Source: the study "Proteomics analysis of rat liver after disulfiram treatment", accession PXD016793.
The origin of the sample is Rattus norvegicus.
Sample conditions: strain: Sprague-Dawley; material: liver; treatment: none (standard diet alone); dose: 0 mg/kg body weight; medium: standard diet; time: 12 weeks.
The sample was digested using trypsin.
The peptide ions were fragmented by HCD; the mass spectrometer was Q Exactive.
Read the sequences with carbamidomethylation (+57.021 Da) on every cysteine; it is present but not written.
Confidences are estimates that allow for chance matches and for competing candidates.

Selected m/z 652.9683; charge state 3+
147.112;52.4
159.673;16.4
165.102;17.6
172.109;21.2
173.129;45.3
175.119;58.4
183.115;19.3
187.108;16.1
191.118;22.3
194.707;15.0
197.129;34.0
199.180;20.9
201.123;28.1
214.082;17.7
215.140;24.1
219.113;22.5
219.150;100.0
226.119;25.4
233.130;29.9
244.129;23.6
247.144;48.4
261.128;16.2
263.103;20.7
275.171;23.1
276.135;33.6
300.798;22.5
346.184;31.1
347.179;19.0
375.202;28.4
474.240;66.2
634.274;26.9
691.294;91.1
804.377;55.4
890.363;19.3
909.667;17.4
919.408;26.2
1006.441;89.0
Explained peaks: 175.12 = y1 | 191.12 = int. AF-CO | 219.11 = int. AF | 219.15 = a2 | 244.13 = int. DK | 247.14 = b2 | 263.10 = int. FD | 276.14 = int. FQ | 346.18 = y4 | 375.20 = b3 | 474.24 = y6 | 634.27 = y7 | 691.29 = y8 | 804.38 = y9 | 919.41 = y10 | 1006.44 = y11
Leading candidate: VFQAFDDKSDLGCGAGGGR [99%]
PTMs: only the fixed ones
Elemental formula: C82H125N25O29S
Calculated monoisotopic mass: 1955.8796 Da
Precursor mass error: +1.8 ppm
Cleavages seen: 10 of 18
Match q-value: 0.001
Observed mass: 1955.883 Da